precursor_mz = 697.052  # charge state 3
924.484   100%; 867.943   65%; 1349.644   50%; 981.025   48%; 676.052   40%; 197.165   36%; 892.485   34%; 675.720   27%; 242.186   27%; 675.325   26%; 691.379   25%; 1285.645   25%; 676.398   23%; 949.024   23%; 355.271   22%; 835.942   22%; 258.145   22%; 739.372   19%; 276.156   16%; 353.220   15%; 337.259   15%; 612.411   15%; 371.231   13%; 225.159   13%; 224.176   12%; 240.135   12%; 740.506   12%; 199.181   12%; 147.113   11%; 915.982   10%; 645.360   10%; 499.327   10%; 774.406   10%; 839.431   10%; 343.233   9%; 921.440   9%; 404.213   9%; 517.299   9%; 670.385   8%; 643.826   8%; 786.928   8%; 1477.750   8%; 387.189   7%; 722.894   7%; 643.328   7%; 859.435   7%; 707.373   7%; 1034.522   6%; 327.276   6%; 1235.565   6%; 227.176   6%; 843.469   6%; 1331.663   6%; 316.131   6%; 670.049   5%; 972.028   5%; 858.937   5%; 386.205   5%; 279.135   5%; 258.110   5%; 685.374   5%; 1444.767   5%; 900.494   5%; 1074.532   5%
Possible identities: {"KLIGSIKPW(+31.99)LM(+15.99)EQLQEK": 0.90}
Mods: dioxidation on W9 and oxidation on M11; Molecular formula: C94H157N23O28S; Calculated mass: 2088.1289 Da; Explained intensity: 85%; Backbone bonds with an ion: 15 of 16; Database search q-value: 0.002
Ions assigned: y15^2+ 924.484; y14^2+ 867.943; y10 1349.644; y16^2+ 981.025; prec-CH4SO^3+ iso1 676.052; y15-CH4SO^2+ 892.485; prec-CH4SO^3+ 675.720; b2 242.186; y10^2+ 675.325; prec-NH3^3+ 691.379; y10-CH4SO 1285.645; y16-CH4SO^2+ 949.024; b3 355.271; y14-CH4SO^2+ 835.942; y2-H2O 258.145; y11^2+ 739.372; y2 276.156; b3-H2O 337.259; b6 612.411; int(LIGS) 371.231; b2-NH3 225.159; b2-H2O 224.176; b7 740.506; int(LI-CO) 199.181; y1 147.113; y5 645.360; b5 499.327; y6 774.406; y13^2+ 839.431; y7 921.440; y3 404.213; y4 517.299; y10-CH4SO^2+ iso1 643.826; b13^2+ 786.928; y11 1477.750; y3-NH3 387.189; b12^2+ 722.894; y10-CH4SO^2+ 643.328; y14-NH3^2+ 859.435; y11-CH4SO^2+ 707.373; y8 1034.522; a3 327.276; y9-NH3 1235.565; int(LI) 227.176; b14^2+ 843.469; int(PW(+31.99)) 316.131; b16^2+ 972.028; y14-H2O^2+ 858.937; y3-H2O 386.205; int(EQ) 258.110

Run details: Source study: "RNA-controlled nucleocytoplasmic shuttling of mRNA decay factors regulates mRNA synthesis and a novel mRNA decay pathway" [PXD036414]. Species sampled: Saccharomyces cerevisiae. FLAG-tagged Xrn1 interactome affinity purified from yeast, separated by SDS-PAGE, in-gel trypsin digestion, LC-MS/MS on Q Exactive. Sample details: treatment: anti-FLAG pull-down (bait Xrn1-FLAG); extract: SDS-PAGE in-gel tryptic digest. The digestion used trypsin. Note that the data were acquired on Q Exactive with HCD fragmentation.